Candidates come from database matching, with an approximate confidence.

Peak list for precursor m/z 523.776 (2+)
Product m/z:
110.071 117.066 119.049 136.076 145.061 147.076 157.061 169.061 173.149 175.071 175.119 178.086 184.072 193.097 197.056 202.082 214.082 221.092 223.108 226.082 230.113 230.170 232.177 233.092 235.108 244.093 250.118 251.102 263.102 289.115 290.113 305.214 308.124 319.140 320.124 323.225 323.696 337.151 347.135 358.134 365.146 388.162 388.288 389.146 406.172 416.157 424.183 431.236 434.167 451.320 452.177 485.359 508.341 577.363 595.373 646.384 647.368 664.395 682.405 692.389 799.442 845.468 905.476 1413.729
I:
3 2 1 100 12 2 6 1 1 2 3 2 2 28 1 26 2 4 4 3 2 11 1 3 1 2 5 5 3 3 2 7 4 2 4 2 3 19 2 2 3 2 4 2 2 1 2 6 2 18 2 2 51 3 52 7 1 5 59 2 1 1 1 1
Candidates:
#1 SGGYSSGK[+304.2071] - 0.99
PTMs: a TMTpro tag on K8; Intensity explained: 82%; Bonds covered: 6 of 7; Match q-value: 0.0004; Source protein: Protein disulfide-isomerase A6 (Pdia6, Q922R8); Residues: 143-150; Stretches of unproven order: S1-G2
Explained peaks:
451.320 y1
508.341 y2
595.373 y3
682.405 y4
845.468 y5
145.061 b2
202.082 b3
365.146 b4
452.177 b5
577.363 y3-H2O
664.395 y4-H2O
184.072 b3-H2O
347.135 b4-H2O
434.167 b5-H2O
117.066 a2
337.151 a4
424.183 a5
147.076 internal-SS-CO
157.061 internal-SS-H2O
175.071 internal-SS
193.097 internal-GY-CO
221.092 internal-GY
223.108 internal-YS-CO
233.092 internal-YS-H2O
251.102 internal-YS
290.113 internal-GYS-H2O
308.124 internal-GYS
136.076 imm(Y)
305.214 whole tag

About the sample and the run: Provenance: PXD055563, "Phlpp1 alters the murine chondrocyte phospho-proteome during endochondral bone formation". Sample: Mus musculus. The sample: material: chondrocytes; extract: total protein (unenriched); fraction: 05. Digestion: trypsin. Tandem mass spectra were obtained on Orbitrap Fusion Lumos.